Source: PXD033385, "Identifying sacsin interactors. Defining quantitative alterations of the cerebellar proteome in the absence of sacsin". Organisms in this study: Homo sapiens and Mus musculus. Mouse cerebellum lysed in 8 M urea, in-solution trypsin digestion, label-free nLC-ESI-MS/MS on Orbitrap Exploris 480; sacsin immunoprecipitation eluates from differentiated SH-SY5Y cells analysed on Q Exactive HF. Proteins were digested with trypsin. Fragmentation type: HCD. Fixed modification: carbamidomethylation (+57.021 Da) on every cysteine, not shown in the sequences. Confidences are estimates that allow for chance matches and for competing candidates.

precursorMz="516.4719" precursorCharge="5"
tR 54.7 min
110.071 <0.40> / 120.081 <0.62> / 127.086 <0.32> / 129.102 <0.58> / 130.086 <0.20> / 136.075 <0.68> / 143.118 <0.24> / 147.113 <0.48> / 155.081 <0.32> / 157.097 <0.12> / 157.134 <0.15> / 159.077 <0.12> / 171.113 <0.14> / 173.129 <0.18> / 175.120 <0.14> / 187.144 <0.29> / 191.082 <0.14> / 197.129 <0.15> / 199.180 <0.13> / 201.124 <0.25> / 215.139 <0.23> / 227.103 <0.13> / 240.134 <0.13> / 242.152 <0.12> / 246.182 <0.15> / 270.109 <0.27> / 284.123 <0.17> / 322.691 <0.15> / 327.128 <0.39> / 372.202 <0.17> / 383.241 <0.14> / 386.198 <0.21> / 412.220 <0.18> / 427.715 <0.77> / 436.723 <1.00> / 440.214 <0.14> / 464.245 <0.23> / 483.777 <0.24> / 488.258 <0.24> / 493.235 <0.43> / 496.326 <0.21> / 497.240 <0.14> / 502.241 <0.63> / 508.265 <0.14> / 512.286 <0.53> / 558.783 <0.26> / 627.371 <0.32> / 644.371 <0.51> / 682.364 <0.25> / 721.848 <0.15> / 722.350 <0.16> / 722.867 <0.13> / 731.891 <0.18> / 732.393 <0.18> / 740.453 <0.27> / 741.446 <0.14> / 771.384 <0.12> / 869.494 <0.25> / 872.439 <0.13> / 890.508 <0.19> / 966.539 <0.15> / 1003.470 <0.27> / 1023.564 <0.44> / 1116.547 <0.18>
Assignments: 147.113 = y1; 246.182 = y2; 383.241 = y3; 496.326 = y4; 627.371 = y5; 740.453 = y6; 869.494 = y7; 966.539 = y8; 483.777 = y8^2; 1023.564 = y9; 512.286 = y9^2; 731.891 = y14^2; 488.258 = y14^3; 771.384 = b7; 386.198 = b7^2; 872.439 = b8; 436.723 = b8^2; 1003.470 = b9; 502.241 = b9^2; 1116.547 = b10; 558.783 = b10^2; 721.848 = b14^2; 129.102 = y1-18; 130.086 = y1-17; 427.715 = b8-18^2; 493.235 = b9-18^2; 127.086 = int(PG-28); 143.118 = int(GI-28); 155.081 = int(PG); 171.113 = int(GI); 173.129 = int(TV-28); 201.124 = int(TV); 227.103 = int(PE); 270.109 = int(PGD); 284.123 = int(GPE); 327.128 = int(PGDG); 440.214 = int(PGDGI); 110.071 = Imm-H; 136.075 = Imm-Y; 722.350 = b14^2 13C; 732.393 = y14^2 13C
Potential peptides: {"YGGRHTVTMIPGDGIGPELMLHVK": "99%"}
Monoisotopic mass: 2577.3196 Da; Error: +1.4 ppm; Precursor neutral mass: 2577.323 Da; Residues the ladder does not order: Y1-V7, P11-G14